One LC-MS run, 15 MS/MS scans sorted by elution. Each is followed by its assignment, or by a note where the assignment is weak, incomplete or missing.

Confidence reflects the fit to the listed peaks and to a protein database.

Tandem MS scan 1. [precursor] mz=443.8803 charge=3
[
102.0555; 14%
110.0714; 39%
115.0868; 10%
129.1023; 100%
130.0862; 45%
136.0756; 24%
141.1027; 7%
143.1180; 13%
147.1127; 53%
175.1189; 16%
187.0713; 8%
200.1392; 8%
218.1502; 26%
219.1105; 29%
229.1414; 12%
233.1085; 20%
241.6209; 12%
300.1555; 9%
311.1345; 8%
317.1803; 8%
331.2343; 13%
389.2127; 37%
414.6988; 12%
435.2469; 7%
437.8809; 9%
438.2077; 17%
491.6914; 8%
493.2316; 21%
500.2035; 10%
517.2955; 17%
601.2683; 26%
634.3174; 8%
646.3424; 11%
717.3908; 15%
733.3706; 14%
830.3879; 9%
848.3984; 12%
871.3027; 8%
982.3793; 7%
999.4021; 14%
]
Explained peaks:
y1+	147.1127
y2+	218.1502
y3+	331.2343
y5+	517.2955
y6+	646.3424
y7+	733.3706
y8+	848.3984
y9++	493.2316
y11++	601.2683
b4++	241.6209
b9+	999.4021
b9++	500.2035
y1-H2O+	129.1023
y1-NH3+	130.0862
y2-H2O+	200.1392
y8-H2O+	830.3879
b4-NH3++	233.1085
b9-NH3+	982.3793
b9-NH3++	491.6914
a3+	317.1803
p-H2O+++	437.8809
p-NH3+++	438.2077
int(EG)	187.0713
int(GEL)	300.1555
immonium E	102.0555
immonium H	110.0714
Rank 1: KSEHS[+27.9949]SEGELAK
Reliability: probable
Competing matches: KSEHSS[+27.9949]EGELAK (unlikely)
Positional isomers that this scan does not fully resolve.
Bond coverage: 9 of 11; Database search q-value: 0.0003

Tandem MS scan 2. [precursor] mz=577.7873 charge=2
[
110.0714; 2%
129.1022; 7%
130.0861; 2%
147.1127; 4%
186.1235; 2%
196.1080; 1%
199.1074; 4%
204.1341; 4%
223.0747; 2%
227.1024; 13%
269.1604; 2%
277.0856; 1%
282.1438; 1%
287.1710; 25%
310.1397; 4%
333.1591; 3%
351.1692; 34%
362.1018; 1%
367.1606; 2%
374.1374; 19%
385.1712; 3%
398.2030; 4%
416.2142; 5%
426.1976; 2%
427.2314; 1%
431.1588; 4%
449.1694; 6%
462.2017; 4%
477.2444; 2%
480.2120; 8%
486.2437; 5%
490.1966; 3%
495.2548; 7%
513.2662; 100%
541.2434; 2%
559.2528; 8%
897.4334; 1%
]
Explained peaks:
y1+	147.1127
y8+	897.4334
y1-NH3+	130.0861
y5-H2O++	282.1438
a1+	129.1022
Rank 1: K[+27.9949]TSTQEYAAK
Reliability: unlikely
Competing matches: KT[+27.9949]STQEYAAK (unlikely)
Positional isomers that this scan does not fully resolve.

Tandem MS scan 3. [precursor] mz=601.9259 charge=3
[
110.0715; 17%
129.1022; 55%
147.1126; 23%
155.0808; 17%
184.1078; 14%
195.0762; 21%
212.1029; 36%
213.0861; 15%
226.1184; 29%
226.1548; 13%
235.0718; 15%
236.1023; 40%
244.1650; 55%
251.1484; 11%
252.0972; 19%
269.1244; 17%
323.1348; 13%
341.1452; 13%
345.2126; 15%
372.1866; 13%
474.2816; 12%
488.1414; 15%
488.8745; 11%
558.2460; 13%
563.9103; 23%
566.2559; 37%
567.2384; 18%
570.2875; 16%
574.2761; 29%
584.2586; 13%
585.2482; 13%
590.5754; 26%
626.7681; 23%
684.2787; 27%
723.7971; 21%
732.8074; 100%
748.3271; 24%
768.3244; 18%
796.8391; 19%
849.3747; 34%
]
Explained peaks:
y1+	147.1126
y2+	244.1650
y3+	345.2126
y7+	748.3271
y8+	849.3747
y11++	626.7681
y12++	684.2787
y13++	732.8074
y14++	768.3244
y15++	796.8391
y16+++	563.9103
b2+	212.1029
b3+	269.1244
y1-H2O+	129.1022
y2-H2O+	226.1548
y13-H2O++	723.7971
b2-NH3+	195.0762
b3-NH3+	252.0972
b4-NH3+	323.1348
a2+	184.1078
int(PG)	155.0808
int(PN[+0.9840])	213.0861
int(PGA)	226.1184
int(GAPN[+0.9840])	341.1452
int(PN[+0.9840]C[+57.0215]D)	488.1414
Rank 1: NPGAPN[+0.9840]C[+57.0215]DKTGC[+57.0215]GETPK
Reliability: confident
Competing matches: nothing close
Bond coverage: 11 of 16; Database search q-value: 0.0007

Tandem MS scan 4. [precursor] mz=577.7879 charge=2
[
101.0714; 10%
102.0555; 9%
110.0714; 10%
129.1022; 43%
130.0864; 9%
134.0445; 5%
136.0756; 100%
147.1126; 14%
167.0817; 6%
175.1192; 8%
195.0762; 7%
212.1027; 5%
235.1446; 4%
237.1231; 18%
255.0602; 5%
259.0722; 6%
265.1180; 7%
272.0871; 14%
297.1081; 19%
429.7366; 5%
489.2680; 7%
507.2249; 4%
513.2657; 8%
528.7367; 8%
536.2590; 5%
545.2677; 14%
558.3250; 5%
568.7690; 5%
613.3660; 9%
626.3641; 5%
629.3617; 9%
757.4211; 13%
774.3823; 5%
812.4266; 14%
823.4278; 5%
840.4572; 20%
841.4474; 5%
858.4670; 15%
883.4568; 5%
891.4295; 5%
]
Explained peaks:
y1+	134.0445
y2+	297.1081
b5+	558.3250
b6+	629.3617
b7+	757.4211
b8+	858.4670
b8++	429.7366
b8-H2O+	840.4572
b8-NH3+	841.4474
int(TY-CO)	237.1231
int(TY)	265.1180
immonium Q	101.0714
immonium Y	136.0756
Rank 1: KISQTAQTYD
Reliability: confident
Competing matches: nothing close
Bond coverage: 5 of 9; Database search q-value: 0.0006

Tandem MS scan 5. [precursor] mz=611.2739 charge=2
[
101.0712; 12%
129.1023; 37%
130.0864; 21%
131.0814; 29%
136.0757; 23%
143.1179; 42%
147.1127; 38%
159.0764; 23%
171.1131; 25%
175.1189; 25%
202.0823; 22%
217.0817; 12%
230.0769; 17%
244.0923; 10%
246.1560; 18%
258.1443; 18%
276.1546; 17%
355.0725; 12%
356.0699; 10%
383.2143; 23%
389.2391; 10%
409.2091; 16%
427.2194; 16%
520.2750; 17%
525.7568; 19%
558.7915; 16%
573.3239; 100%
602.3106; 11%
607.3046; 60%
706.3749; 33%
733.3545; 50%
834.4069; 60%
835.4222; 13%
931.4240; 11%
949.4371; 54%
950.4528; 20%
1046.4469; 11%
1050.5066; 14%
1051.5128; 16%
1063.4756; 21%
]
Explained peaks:
y1+	147.1127
y2+	276.1546
y3+	389.2391
y5+	573.3239
y6+	733.3545
y7+	834.4069
y8+	949.4371
y9+	1063.4756
b2+	159.0764
y1-H2O+	129.1023
y1-NH3+	130.0864
y2-H2O+	258.1443
y8-H2O+	931.4240
y9-NH3+	1046.4469
a2+	131.0814
int(SN)	202.0823
int(DT)	217.0817
int(ND)	230.0769
int(PSLE)	427.2194
Rank 1: ASNDTC[+57.0215]PSLEK
Reliability: confident
Competing matches: nothing close
Bond coverage: 8 of 10; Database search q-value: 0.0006

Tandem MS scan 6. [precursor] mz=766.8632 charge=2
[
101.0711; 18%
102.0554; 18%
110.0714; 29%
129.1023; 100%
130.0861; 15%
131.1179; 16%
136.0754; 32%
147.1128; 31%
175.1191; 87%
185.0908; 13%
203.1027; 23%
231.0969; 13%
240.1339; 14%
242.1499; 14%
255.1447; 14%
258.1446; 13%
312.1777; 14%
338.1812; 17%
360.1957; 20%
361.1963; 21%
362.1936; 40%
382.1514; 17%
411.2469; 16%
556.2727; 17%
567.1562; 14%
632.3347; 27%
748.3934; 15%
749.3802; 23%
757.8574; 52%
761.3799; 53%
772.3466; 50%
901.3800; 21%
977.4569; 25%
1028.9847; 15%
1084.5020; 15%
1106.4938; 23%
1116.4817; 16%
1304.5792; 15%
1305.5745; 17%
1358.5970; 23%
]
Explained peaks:
y1+	175.1191
y5+	632.3347
y6+	761.3799
y8+	977.4569
y9+	1106.4938
b4+	556.2727
b6+	772.3466
b7+	901.3800
b9+	1116.4817
b11+	1358.5970
p-H2O++	757.8574
immonium Q	101.0711
immonium E	102.0554
Rank 1: [+27.9949]-RLEETDESQLER
Reliability: possible
Competing matches: nothing close

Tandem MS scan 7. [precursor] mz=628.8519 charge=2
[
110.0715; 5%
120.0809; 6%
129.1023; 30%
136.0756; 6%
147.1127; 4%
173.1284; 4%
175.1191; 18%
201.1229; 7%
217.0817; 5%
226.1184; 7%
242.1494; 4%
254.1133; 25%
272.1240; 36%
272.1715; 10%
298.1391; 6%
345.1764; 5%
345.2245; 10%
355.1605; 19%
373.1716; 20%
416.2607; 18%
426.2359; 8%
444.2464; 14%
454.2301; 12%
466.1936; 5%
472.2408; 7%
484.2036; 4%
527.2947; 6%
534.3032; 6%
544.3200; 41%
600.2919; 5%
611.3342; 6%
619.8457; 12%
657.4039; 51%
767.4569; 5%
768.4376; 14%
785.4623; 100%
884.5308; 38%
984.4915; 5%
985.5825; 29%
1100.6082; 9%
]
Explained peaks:
y1+	175.1191
y3+	345.2245
y4+	416.2607
y5+	544.3200
y6+	657.4039
y7+	785.4623
y8+	884.5308
y9+	985.5825
y10+	1100.6082
b2+	272.1240
b3+	373.1716
b4+	472.2408
y5-NH3+	527.2947
y7-NH3+	768.4376
b2-H2O+	254.1133
b3-H2O+	355.1605
b4-H2O+	454.2301
a1+	129.1023
a3+	345.1764
a4+	444.2464
p-H2O++	619.8457
int(TV-CO)	173.1284
int(TV)	201.1229
int(DT)	217.0817
int(QI)	242.1494
Rank 1: K[+27.9949]DTVQIQAGLR
Reliability: possible
Competing matches: [+27.9949]-KDTVQIQAGLR (unlikely)
Positional isomers that this scan does not fully resolve.

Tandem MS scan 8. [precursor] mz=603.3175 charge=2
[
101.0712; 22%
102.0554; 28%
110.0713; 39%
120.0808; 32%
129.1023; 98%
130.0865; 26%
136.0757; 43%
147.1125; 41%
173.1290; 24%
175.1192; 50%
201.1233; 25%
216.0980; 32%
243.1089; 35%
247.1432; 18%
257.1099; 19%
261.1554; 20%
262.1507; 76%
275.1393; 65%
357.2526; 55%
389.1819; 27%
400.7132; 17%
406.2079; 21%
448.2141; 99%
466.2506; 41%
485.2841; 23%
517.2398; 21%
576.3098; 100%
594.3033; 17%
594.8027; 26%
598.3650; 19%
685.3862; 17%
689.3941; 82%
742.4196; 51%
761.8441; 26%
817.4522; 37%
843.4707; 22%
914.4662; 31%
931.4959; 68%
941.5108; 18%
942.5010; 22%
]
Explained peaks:
y1+	175.1192
y2+	262.1507
y4+	448.2141
y5+	576.3098
y6+	689.3941
y7+	817.4522
y8+	931.4959
y8++	466.2506
b2+	275.1393
b3+	389.1819
b4+	517.2398
y7-NH3++	400.7132
y8-NH3+	914.4662
a2+	247.1432
p-NH3++	594.8027
int(NQ)	243.1089
immonium Q	101.0712
immonium E	102.0554
immonium F	120.0808
Rank 1: [+27.9949]-FVNQLKGESR
Reliability: probable
Competing matches: nothing close
Bond coverage: 7 of 9; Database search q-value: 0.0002

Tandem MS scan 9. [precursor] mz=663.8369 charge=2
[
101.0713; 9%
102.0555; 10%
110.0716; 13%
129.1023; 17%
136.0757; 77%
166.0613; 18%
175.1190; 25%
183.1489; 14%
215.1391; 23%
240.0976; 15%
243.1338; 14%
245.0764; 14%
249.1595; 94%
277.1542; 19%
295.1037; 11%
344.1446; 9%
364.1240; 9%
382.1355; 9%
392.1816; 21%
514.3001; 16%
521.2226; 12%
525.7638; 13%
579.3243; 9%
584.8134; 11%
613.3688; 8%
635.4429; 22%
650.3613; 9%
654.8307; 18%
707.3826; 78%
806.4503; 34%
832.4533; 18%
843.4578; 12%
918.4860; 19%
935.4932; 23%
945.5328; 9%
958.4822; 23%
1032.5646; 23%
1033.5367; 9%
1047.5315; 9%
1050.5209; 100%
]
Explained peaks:
y1+	175.1190
y4+	579.3243
y5+	650.3613
y6+	707.3826
y7+	806.4503
y8+	935.4932
y9+	1050.5209
y9++	525.7638
b2+	277.1542
b3+	392.1816
b4+	521.2226
a2+	249.1595
p-H2O++	654.8307
int(DE)	245.0764
int(DEV)	344.1446
immonium E	102.0555
immonium Y	136.0757
Rank 1: YIDEVGAFKER
Reliability: confident
Competing matches: nothing close
Bond coverage: 7 of 10; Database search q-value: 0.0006

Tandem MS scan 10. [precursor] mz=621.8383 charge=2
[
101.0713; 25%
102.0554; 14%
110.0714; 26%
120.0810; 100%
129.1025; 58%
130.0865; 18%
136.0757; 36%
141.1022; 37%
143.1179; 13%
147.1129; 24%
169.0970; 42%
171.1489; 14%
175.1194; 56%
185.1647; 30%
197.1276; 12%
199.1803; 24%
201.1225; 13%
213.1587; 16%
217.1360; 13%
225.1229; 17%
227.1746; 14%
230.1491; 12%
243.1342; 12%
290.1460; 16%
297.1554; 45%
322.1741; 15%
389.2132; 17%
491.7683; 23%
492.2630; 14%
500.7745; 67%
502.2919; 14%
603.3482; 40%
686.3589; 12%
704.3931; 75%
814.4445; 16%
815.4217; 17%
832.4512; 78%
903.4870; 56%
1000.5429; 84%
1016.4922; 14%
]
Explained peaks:
y1+	175.1194
y2+	290.1460
y3+	389.2132
y5+	603.3482
y6+	704.3931
y7+	832.4512
y8+	903.4870
y9+	1000.5429
y9++	500.7745
b2+	243.1342
y7-H2O+	814.4445
y7-NH3+	815.4217
y9-H2O++	491.7683
y9-NH3++	492.2630
b2-H2O+	225.1229
b3-H2O+	322.1741
int(PA-CO)	141.1022
int(PA)	169.0970
int(LV-CO)	185.1647
int(LV)	213.1587
int(PAQ)	297.1554
immonium Q	101.0713
Rank 1: [+27.9949]-LTPAQTTLVDR
Reliability: likely
Competing matches: LT[+27.9949]PAQTTLVDR (unlikely)
Positional isomers that this scan does not fully resolve.

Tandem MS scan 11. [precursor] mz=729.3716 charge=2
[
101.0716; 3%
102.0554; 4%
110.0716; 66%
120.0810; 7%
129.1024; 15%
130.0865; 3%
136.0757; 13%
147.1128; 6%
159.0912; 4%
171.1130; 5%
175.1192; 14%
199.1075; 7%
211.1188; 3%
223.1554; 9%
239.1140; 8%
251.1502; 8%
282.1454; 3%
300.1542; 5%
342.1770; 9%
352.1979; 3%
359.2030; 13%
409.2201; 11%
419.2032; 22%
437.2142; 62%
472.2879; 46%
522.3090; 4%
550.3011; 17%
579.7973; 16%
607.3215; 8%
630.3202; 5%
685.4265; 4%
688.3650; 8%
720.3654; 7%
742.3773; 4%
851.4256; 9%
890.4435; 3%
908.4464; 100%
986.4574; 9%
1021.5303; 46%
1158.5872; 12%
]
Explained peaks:
y1+	175.1192
y3+	359.2030
y4+	472.2879
y6+	688.3650
y7+	851.4256
y8+	908.4464
y9+	1021.5303
y10+	1158.5872
y10++	579.7973
y11++	630.3202
b2+	199.1075
b3+	300.1542
b4+	437.2142
b5+	550.3011
b6+	607.3215
b9+	986.4574
y3-NH3+	342.1770
y8-H2O+	890.4435
b3-H2O+	282.1454
b4-H2O+	419.2032
a2+	171.1130
a4+	409.2201
p-H2O++	720.3654
int(TH-CO)	211.1188
int(HI-CO)	223.1554
int(TH)	239.1140
int(HI)	251.1502
int(ITH)	352.1979
immonium H	110.0716
immonium Y	136.0757
Rank 1: [+27.9949]-GITHIGYTDLPSR
Reliability: probable
Competing matches: nothing close
Bond coverage: 9 of 12; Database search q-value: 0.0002

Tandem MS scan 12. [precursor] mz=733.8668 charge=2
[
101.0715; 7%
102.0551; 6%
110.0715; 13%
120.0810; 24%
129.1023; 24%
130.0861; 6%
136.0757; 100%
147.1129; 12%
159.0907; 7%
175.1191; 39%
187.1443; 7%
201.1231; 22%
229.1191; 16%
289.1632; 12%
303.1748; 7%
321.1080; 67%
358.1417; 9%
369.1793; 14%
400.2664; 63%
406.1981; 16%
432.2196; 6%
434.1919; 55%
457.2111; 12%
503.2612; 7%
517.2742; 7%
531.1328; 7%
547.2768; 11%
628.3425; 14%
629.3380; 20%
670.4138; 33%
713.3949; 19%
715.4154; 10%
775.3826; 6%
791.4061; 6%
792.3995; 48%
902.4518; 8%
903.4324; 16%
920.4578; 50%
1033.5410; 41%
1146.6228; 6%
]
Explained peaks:
y1+	175.1191
y3+	400.2664
y5+	629.3380
y6+	792.3995
y7+	920.4578
y8+	1033.5410
y8++	517.2742
y9+	1146.6228
b2+	321.1080
b3+	434.1919
b4+	547.2768
y7-H2O+	902.4518
y7-NH3+	903.4324
a3+	406.1981
immonium Q	101.0715
immonium E	102.0551
immonium Y	136.0757
Rank 1: [+27.9949]-EYLLQYNDPKR
Reliability: probable
Competing matches: nothing close
Bond coverage: 7 of 10; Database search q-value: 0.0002

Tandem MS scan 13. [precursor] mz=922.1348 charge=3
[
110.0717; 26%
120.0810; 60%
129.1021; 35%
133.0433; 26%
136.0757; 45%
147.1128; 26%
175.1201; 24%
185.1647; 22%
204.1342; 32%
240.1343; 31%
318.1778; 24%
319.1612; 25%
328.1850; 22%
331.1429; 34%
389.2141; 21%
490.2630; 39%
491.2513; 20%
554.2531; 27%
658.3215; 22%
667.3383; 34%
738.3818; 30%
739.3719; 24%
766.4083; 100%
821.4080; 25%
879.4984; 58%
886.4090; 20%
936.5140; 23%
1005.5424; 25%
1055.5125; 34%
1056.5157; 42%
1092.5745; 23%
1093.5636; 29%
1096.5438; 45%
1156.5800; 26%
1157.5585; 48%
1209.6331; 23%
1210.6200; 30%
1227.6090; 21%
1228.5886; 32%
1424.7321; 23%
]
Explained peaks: -
Rank 1: unknown

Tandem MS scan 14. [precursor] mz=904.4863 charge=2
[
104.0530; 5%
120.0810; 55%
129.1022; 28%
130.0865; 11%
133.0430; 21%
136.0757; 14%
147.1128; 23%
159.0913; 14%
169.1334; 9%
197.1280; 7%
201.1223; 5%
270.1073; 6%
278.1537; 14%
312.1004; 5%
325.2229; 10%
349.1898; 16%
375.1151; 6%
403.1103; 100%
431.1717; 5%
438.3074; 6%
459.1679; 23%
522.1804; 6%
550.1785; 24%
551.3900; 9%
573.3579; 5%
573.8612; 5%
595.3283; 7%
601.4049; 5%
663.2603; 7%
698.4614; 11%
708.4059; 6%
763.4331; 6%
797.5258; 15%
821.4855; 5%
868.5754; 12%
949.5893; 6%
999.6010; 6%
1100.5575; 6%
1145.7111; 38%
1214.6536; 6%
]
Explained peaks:
y1+	147.1128
y2+	278.1537
y3+	349.1898
y5+	595.3283
y6+	708.4059
y8+	949.5893
y10+	1145.7111
y10++	573.3579
b3+	403.1103
b4+	550.1785
b5+	663.2603
b9+	1100.5575
y1-H2O+	129.1022
y1-NH3+	130.0865
a3+	375.1151
a4+	522.1804
int(PV-CO)	169.1334
int(PV)	197.1280
int(PVK)	325.2229
int(LPVK)	438.3074
int(PVKLI)	551.3900
int(PVKLIF)	698.4614
immonium M	104.0530
immonium F	120.0810
immonium C(cam)	133.0430
y10++ isotope	573.8612
Rank 1: C[+39.9949]VC[+57.0215]FLPVKLIFVAMK
Reliability: likely
Competing matches: nothing close

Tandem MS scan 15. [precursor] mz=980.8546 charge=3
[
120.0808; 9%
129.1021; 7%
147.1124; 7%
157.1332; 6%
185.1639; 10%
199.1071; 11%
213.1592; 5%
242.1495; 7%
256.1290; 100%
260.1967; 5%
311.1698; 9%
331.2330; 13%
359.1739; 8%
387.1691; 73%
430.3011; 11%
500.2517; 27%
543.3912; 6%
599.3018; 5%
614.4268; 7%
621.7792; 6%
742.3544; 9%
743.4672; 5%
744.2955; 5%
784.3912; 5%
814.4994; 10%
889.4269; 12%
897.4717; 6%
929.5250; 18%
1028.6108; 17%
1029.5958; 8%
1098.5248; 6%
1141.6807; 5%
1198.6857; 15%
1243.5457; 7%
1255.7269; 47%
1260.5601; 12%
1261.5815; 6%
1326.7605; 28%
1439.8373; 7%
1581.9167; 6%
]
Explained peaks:
y1+	147.1124
y2+	260.1967
y3+	331.2330
y4+	430.3011
y5+	543.3912
y6+	614.4268
y7+	743.4672
y8+	814.4994
y9+	929.5250
y10+	1028.6108
y11+	1141.6807
y12+	1198.6857
y13+	1255.7269
y14+	1326.7605
y15+	1439.8373
y17+	1581.9167
b2+	199.1071
b3+	256.1290
b4+	387.1691
b5+	500.2517
b7+	742.3544
b8+	889.4269
b12+	1260.5601
y1-H2O+	129.1021
b12-NH3+	1243.5457
a4+	359.1739
int(LV-CO)	185.1639
int(LV)	213.1592
int(LQ)	242.1495
immonium F	120.0808
Rank 1: [+27.9949]-VAGMLQNFEGNAVAAIAGGLVDAEALVALK
Reliability: probable
Competing matches: nothing close
Bond coverage: 23 of 29; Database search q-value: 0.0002

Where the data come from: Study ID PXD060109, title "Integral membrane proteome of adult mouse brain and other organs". The sample derives from Mus musculus. The sample: genotype: wild type; material: skeletal muscle; extract: integral membrane fraction (carbonate-extracted); time: adult. The digestion used trypsin.